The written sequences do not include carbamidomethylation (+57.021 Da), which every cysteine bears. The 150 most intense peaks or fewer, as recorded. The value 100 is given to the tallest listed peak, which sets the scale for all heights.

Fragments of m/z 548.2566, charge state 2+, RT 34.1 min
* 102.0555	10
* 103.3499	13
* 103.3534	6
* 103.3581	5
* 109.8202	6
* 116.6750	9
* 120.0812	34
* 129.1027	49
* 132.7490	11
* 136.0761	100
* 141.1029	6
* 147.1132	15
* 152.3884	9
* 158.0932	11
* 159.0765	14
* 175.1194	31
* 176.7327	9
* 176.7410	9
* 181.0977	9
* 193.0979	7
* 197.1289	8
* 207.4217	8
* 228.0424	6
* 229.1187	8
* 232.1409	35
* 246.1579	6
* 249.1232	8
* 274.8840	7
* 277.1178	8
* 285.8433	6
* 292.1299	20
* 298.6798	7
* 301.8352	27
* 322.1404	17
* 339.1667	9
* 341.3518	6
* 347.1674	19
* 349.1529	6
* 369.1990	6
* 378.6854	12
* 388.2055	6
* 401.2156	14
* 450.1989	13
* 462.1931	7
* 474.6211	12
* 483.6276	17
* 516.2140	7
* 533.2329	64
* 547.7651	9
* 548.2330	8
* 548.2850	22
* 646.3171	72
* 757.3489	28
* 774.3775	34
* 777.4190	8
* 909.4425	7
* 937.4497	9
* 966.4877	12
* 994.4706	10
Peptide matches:
1. TGYQLADDGR - 0.99
Modified residues: none
Mass error: -0.6 ppm
Intensity explained: 52%
Cleavages seen: 9 of 9
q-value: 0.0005
From protein: Prolow-density lipoprotein receptor-related protein 1 (Lrp1, A0A2B4SF45)
Protein's organism: Stylophora pistillata
Fragment annotation: 136.0761 = imm(Y) | 158.0932 = y1-NH3+ | 159.0765 = b2+ | 175.1194 = y1+ | 232.1409 = y2+ | 292.1299 = YQ internal | 322.1404 = b3+ | 347.1674 = y3+ | 349.1529 = GYQ internal | 378.6854 = y7-H2O++ | 450.1989 = b4+ | 462.1931 = y4+ | 533.2329 = y5+ | 646.3171 = y6+ | 757.3489 = y7-NH3+ | 774.3775 = y7+ | 994.4706 = y9+

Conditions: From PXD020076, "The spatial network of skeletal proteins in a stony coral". Source species: Stylophora pistillata. The sample: material: skeleton (cleaned skeletal powder); treatment: BS3 cross-linking; extract: EDTA-soluble skeletal organic matrix. Protein digestion was performed with trypsin. For these measurements the instrument was Q Exactive HF.